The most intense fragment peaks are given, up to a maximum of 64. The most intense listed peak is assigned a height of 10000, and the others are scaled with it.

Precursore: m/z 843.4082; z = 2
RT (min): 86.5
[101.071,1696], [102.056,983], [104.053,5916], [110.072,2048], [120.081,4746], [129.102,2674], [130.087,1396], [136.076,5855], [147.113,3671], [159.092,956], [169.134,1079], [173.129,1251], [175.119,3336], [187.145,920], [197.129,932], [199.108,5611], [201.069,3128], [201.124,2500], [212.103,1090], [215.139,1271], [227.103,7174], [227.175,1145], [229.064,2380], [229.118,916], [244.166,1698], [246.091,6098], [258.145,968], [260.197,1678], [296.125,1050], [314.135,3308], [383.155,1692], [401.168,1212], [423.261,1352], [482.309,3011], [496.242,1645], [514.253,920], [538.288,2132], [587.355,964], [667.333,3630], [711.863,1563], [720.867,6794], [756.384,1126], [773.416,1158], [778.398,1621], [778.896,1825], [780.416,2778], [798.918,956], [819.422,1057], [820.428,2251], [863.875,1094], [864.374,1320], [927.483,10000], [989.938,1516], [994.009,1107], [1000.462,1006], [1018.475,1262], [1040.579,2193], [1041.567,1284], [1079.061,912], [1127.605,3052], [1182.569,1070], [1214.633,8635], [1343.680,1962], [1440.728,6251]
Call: MNPESSIFIEDYLK [99%]
PTMs: none
Formula: C76H116N16O25S
Monoisotopic mass: 1684.8018 Da
Error: +0.0 ppm
Share of listed intensity explained: 68%
Backbone bonds with an ion: 11 of 13
Protein match: Apolipoprotein L2 (APOL2, Q9BQE5)
Organism: Homo sapiens
Order taken from the database: M1-N2, S6-I7
Peaks accounted for:
immonium E 102.056
immonium M 104.053
immonium F 120.081
y1-H2O 129.102
y1-NH3 130.087
immonium Y 136.076
y1 147.113
internal SI-CO 173.129
internal PE-CO 199.108
internal SI 201.124
internal NP 212.103
internal PE 227.103
b2-NH3 229.064
b2 246.091
y2 260.197
internal PES-H2O 296.125
internal PES 314.135
internal PESS 401.168
y3 423.261
internal PESSI 514.253
y4 538.288
y5 667.333
y12-H2O(2+) 711.863
y12(2+) 720.867
y6 780.416
y7 927.483
y9 1127.605
y10 1214.633
y11 1343.680
y12 1440.728

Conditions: This one is from Homo sapiens. Conditions of this sample: material: kidney tissue; method: LC-MS/MS, Q Exactive HF. Cleaved with trypsin. Ions fragmented via HCD.